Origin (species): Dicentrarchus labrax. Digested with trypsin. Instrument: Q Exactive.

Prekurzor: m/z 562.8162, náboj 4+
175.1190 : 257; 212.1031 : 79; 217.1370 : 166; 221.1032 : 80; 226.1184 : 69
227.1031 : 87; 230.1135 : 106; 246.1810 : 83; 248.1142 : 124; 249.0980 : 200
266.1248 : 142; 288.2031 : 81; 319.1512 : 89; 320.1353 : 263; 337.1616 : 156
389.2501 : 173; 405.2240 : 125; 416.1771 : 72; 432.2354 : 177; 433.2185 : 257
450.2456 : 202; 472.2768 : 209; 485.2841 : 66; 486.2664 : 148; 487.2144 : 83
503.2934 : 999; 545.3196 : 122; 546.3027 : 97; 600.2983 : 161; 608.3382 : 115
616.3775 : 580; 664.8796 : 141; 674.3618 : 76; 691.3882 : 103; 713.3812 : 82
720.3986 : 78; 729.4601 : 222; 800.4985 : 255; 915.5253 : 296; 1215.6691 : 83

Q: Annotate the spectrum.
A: 175.1190 [y1 +R]; 288.2031 [y2 +L]; 389.2501 [y3 +T]; 503.2934 [y4 +N]; 616.3775 [y5 +I]; 729.4601 [y6 +L]; 800.4985 [y7 +A]; 915.5253 [y8 +D]; 1215.6691 [y11 +GDK]; 608.3382 [y11 2+]; 664.8796 [y12 2+ +L]; 266.1248 [b2 +QH]; 337.1616 [b3 +A]; 450.2456 [b4 +L]; 691.3882 [b6 +LQ]; 485.2841 [y4-H2O]; 720.3986 [y13-NH3 2+]; 248.1142 [b2-H2O]; 249.0980 [b2-NH3]; 319.1512 [b3-H2O]; 320.1353 [b3-NH3]; 432.2354 [b4-H2O]; 433.2185 [b4-NH3]; 545.3196 [b5-H2O]; 546.3027 [b5-NH3]; 674.3618 [b6-NH3]; 212.1031 [QT-H2O internal]; 230.1135 [QT internal]; 416.1771 [GDKD internal]

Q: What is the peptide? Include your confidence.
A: QHALLQTQLGDKDALINTLR (high)

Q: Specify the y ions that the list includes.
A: y1, y2, y3, y4, y5, y6, y7, y8, y11 and y12.